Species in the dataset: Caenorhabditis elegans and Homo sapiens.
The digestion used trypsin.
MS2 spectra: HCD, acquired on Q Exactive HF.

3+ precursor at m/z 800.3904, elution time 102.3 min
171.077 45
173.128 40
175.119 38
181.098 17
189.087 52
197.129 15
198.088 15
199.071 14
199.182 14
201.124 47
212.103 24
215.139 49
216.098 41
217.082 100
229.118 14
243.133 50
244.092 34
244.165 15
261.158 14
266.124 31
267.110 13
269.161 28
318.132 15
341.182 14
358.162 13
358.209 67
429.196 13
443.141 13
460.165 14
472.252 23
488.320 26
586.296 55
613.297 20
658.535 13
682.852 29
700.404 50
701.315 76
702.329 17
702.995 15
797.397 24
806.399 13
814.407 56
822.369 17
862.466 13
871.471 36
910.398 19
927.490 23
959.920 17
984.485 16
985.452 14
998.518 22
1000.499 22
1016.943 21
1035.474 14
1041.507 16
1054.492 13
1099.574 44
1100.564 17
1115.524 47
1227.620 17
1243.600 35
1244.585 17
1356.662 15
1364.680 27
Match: TDTNEDIFVHQTAIIN[Deamidated]NNPNK (prob. 95%)
Elemental formula: C102H159N29O38 | Intensity explained: 55% | Protein's organism: Caenorhabditis elegans
Assignments: a2 189.087; int. TN-H2O 198.088; b2-H2O 199.071; int. DI-CO 201.124; int. NP 212.103; int. TN 216.098; b2 217.082; int. DI 229.118; int. NE 244.092; y2 261.158; int. HQ 266.124; b3 318.132; y3-NH3 341.182; int. EDI 358.162; y3 358.209; int. DTNE 460.165; y4 472.252; y5 586.296; y12^2+ 682.852; y6 701.315; y14-NH3^2+ 797.397; y7 814.407; y15^2+ 862.466; y8 927.490; y17^2+ 984.485; y9 998.518; b9 1035.474; y18^2+ 1041.507; y10 1099.574; y11 1227.620; y12 1364.680